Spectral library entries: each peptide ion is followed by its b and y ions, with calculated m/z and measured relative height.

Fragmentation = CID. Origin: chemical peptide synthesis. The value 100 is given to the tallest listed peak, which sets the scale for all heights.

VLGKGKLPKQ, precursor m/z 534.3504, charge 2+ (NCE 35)
213.160 7 b2
275.171 4 y2
372.224 25 y3
398.276 4 b4
399.763 6 y7^2+
428.274 81 y8^2+
455.298 14 b5
461.316 100 b9^2+
485.308 58 y4
583.393 8 b6
613.403 3 y5
670.425 40 y6
696.477 29 b7
793.529 3 b8
798.520 3 y7
855.541 31 y8
921.624 12 b9

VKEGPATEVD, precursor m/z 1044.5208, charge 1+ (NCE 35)
414.235 2 b4
511.287 3 b5
582.325 9 b6
631.293 18 y6
683.372 14 b7
688.315 22 y7
812.415 47 b8
817.357 17 y8
911.483 100 b9
945.452 12 y9

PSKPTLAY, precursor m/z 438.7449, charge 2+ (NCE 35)
182.081 83 y1
185.092 18 b2
253.118 52 y2
312.689 14 b6^2+
313.187 35 b3
348.208 100 b7^2+
366.202 5 y3
410.240 6 b4
467.250 2 y4
511.287 10 b5
564.303 36 y5
624.372 56 b6
692.398 31 y6
695.409 93 b7
779.430 55 y7

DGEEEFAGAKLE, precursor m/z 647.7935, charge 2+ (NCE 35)
261.145 36 y2
294.671 6 y6^2+
302.098 7 b3
368.205 2 y7^2+
389.239 77 y3
431.141 8 b4
432.727 10 y8^2+
460.277 17 y4
497.248 5 y9^2+
517.298 73 y5
560.183 47 b5
561.769 21 y10^2+
574.267 54 b11^2+
588.335 45 y6
590.280 35 y11^2+
707.252 26 b6
735.404 31 y7
778.289 37 b7
835.310 12 b8
864.446 18 y8
906.348 100 b9
993.489 14 y9
1034.443 67 b10
1147.527 45 b11

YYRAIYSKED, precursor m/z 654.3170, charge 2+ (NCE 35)
263.087 2 y2
327.134 2 b2
391.182 5 y3
478.214 10 y4
483.235 6 b3
491.254 3 y8^2+
523.277 10 b8^2+
554.272 6 b4
572.785 12 y9^2+
587.798 100 b9^2+
641.278 10 y5
667.356 22 b5
754.362 1 y6
825.399 3 y7
830.420 37 b6
917.452 28 b7
981.500 3 y8
1045.547 23 b8

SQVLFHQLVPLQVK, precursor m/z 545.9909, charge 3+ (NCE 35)
216.098 11 b2
292.692 5 y5^2+
315.166 6 b3
428.250 2 b4
477.264 11 b8^2+
526.798 31 b9^2+
531.327 4 y9^2+
584.377 41 y5
604.861 8 y10^2+
661.403 16 y11^2+
683.445 4 y6
710.937 100 y12^2+
796.529 1 y7
953.520 3 b8
1052.589 2 b9

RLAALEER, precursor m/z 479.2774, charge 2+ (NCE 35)
175.119 18 y1
270.192 2 b2
304.162 90 y2
341.230 1 b3
412.267 3 b4
525.351 10 b5
546.288 1 y4
617.325 11 y5
654.393 100 b6
688.362 7 y6
783.436 23 b7
801.446 14 y7

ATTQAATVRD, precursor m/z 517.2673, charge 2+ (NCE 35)
173.092 4 b2
274.140 2 b3
290.146 19 y2
389.214 15 y3
402.198 9 b4
431.225 100 y8^2+
450.749 81 b9^2+
473.235 24 b5
481.749 9 y9^2+
490.262 45 y4
544.273 15 b6
561.299 38 y5
632.336 26 y6
645.320 6 b7
744.389 9 b8
760.395 10 y7
861.442 8 y8
900.490 1 b9